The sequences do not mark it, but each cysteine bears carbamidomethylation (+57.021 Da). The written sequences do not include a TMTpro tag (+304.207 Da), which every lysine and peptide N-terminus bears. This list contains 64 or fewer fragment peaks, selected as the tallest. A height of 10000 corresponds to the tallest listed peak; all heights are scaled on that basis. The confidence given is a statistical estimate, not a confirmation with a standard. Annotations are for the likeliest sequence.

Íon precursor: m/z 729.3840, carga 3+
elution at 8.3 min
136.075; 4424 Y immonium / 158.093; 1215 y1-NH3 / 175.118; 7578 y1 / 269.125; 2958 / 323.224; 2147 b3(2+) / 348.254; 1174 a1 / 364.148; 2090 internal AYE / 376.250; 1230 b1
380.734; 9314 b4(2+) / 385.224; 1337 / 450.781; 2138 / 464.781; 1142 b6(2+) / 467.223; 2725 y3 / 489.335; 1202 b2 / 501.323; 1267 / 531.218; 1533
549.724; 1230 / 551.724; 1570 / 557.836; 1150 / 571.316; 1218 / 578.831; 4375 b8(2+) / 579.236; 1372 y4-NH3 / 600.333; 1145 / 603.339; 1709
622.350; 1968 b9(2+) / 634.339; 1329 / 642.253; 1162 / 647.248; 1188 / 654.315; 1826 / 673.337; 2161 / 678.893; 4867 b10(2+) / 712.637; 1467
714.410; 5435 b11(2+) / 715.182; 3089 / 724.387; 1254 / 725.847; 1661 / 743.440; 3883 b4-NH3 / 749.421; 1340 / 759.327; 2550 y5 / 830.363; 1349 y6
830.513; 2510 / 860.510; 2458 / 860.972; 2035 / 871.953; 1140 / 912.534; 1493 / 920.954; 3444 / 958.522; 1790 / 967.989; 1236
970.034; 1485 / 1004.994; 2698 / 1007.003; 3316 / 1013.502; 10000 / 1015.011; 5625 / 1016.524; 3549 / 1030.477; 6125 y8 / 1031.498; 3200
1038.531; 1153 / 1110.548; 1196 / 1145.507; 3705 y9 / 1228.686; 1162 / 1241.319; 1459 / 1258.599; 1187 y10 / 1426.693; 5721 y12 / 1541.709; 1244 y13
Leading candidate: ALRDPALDSLAYEYER
Match confidence: high, 99%
Also possible: none close
PTMs: only the fixed ones | Chemical formula: C91[13C]7H153N23[15N]2O31 | Calculated monoisotopic mass: 2185.1340 Da | Mass error: -1.7 ppm | Explained intensity: 48% | Cleavages seen: 12 of 15 | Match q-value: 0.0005 | Protein's organism: Homo sapiens | Order not shown by the fragments: P5-A6, Y12-E13, Y14-E15

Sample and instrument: Sample species: Homo sapiens. Recorded for this sample: run type: fraction series; material: spinal cord tissue; extract: high-pH reversed-phase peptide fraction; fraction: 60. Peptides were generated by digestion with trypsin. Setup: Orbitrap Astral, HCD.